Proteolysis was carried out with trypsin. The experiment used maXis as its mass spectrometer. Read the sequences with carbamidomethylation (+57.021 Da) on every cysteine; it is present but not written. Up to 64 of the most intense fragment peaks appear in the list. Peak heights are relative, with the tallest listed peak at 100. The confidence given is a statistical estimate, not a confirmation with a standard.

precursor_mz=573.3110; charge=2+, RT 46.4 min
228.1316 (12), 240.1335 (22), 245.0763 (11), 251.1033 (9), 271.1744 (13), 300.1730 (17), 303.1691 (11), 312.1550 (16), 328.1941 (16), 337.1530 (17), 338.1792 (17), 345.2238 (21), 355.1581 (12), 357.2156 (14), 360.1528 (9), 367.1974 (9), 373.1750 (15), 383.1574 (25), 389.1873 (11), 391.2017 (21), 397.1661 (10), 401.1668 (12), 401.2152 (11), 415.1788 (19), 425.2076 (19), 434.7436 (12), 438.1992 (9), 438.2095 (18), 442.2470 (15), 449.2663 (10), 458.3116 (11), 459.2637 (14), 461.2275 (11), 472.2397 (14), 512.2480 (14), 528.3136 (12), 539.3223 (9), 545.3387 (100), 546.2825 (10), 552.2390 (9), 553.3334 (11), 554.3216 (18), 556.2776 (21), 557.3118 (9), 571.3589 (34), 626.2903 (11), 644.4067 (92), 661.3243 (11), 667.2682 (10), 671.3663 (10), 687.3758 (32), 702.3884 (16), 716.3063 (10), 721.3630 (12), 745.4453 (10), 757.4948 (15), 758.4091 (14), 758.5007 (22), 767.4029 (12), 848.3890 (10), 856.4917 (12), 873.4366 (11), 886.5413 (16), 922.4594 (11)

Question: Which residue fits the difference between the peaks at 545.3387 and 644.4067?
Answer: With a residue mass of 99.0684, valine (V) matches the gap of 99.0680.

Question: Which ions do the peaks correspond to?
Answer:
| m/z | ion |
|---|---|
| 271.17 | y2-NH3 |
| 328.19 | y3-NH3 |
| 345.22 | y3 |
| 357.22 | internal-VSLG |
| 458.31 | y4 |
| 528.31 | y5-NH3 |
| 545.34 | y5 |
| 644.41 | y6 |
| 757.49 | y7 |
| 886.54 | y8 |

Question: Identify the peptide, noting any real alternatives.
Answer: {"GSDELVSLGLR": "high, 99%"}

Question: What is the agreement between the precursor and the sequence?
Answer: From the calculated m/z, 573.3117, an error of -1.2 ppm follows.

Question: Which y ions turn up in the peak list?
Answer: y3, y4, y5, y6, y7 and y8.

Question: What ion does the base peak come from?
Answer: That peak, m/z 545.3387, is y5: the last 5 residues (SLGLR), charge 1+.

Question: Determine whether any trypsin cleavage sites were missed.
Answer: The peptide contains none.